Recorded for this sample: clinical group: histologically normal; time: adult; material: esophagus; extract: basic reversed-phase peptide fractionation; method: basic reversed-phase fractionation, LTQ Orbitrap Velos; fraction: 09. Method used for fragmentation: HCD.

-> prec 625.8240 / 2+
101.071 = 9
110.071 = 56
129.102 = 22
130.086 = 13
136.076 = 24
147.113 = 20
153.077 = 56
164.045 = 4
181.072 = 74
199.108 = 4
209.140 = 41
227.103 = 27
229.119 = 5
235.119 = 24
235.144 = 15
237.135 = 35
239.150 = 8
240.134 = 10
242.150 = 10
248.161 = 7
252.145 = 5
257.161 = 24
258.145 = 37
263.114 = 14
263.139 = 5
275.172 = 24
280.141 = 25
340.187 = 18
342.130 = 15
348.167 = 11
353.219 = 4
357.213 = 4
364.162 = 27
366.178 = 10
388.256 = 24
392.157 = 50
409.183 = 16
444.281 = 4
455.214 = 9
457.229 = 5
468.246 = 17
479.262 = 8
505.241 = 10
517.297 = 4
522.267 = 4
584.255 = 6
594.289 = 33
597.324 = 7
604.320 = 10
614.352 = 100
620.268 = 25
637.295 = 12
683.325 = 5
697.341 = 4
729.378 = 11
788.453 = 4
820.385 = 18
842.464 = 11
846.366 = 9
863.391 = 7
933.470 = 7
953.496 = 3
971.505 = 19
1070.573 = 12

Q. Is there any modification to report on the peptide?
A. Yes, this peptide has carbamylation on the N-terminus.

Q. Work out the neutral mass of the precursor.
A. That works out to 1249.633 Da: (m/z − 1.00728) × 2.

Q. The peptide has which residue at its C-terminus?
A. Residue: lysine (K).

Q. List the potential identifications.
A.
1) [+43.0058]-HVEIDPEIQK (99%)

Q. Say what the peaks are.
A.
101.071 immonium Q
110.071 immonium H
129.102 y1-H2O
130.086 y1-NH3
147.113 y1
153.077 a1
181.072 b1
199.108 int(PE-CO)
227.103 int(PE)
229.119 int(VE)
242.150 int(IQ)
252.145 a2
257.161 y2-H2O
258.145 y2-NH3
275.172 y2
280.141 b2
340.187 int(PEI)
342.130 int(DPE)
388.256 y3
409.183 b3
455.214 int(EIDP)
457.229 int(VEID)
468.246 int(PEIQ)
517.297 y4
522.267 b4
597.324 y5-NH3
614.352 y5
637.295 b5
729.378 y6
842.464 y7
863.391 b7
953.496 y8-H2O
971.505 y8
1070.573 y9